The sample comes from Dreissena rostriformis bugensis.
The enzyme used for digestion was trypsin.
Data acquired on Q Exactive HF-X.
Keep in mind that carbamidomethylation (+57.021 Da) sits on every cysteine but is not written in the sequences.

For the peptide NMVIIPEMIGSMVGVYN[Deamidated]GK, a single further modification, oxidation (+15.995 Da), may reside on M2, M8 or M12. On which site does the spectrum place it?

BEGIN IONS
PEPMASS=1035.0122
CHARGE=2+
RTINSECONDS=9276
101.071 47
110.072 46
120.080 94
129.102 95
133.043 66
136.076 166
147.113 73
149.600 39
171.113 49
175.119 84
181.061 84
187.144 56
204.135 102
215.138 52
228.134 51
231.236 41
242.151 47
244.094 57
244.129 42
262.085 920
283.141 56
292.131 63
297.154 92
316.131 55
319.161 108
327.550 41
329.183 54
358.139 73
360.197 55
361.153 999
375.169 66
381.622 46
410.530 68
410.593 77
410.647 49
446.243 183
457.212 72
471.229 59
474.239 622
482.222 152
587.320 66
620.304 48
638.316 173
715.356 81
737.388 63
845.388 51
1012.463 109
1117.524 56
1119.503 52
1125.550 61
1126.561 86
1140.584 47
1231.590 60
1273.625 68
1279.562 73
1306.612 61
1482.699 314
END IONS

Ion(s) b2 at 262.085, b3 at 361.153 and b4 at 474.239: match for M2, no match for M8. M2, not M12, is consistent with b2 at 262.085, b3 at 361.153 and b4 at 474.239. Answer: M2 (NM[Oxidation]VIIPEMIGSMVGVYN[Deamidated]GK).

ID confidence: firm, 99%
Ion assignments: y1 147.113, y2 204.135, y3 319.161, y4 482.222, y6 638.316, y7 737.388, y10 1012.463, y11 1125.550, y14 1482.699, b2 262.085, b3 361.153, b4 474.239, b5 587.320, y1-H2O 129.102, b3-CH4SO 297.154, b4-NH3 457.212, a4 446.243, int. IG 171.113, int. M[Oxidation]VI 360.197, int. GSMV 375.169, int. IPEM 471.229, Imm-Y 136.076